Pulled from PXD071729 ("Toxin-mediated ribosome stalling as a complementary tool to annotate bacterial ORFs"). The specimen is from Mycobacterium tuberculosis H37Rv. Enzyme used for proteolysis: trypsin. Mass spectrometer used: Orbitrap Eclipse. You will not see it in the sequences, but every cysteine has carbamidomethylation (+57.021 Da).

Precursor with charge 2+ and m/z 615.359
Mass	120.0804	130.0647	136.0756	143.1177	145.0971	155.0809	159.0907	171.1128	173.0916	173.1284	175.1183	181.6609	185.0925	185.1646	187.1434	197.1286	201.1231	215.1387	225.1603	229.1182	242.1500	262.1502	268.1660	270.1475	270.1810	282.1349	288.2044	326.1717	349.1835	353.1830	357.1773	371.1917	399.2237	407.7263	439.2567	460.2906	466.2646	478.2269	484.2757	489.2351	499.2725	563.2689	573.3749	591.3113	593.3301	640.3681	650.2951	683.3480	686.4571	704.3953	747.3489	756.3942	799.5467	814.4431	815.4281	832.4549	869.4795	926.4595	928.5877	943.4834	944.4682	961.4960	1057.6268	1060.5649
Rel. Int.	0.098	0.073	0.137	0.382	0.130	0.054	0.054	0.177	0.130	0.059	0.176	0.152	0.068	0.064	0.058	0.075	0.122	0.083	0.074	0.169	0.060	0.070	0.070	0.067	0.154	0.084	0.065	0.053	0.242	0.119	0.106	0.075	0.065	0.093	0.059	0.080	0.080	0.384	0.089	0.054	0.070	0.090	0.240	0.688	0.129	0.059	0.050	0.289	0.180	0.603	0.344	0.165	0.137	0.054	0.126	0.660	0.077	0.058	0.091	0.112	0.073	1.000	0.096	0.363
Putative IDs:
  TAEELILLATR | 90%
Formula: C54H96N14O18
Matched intensity: 13%
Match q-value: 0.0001
Protein match: Uncharacterized protein Rv0049 (Rv0049, P9WM85)
Protein positions: 74-84
Protein's organism: Mycobacterium tuberculosis
Neutral mass: 1228.703 Da
Residues whose order the peaks leave open: T1-A2, L8-T10
Peak labels: {"175.1183": "y1", "460.2906": "y4", "573.3749": "y5", "686.4571": "y6", "799.5467": "y7", "928.5877": "y8", "1057.6268": "y9", "173.0916": "b2", "155.0809": "b2-H2O", "145.0971": "a2"}
Likely also present: GLVEQLLESSR/2 at m/z 615.84, with b2 171.1128, y2 262.1502, b3 270.1810, y3 349.1835, b4 399.2237, y4 478.2269, y5 591.3113, b6 640.3681, y6 704.3953, y7 832.4549, y8 961.4960, y9 1060.5649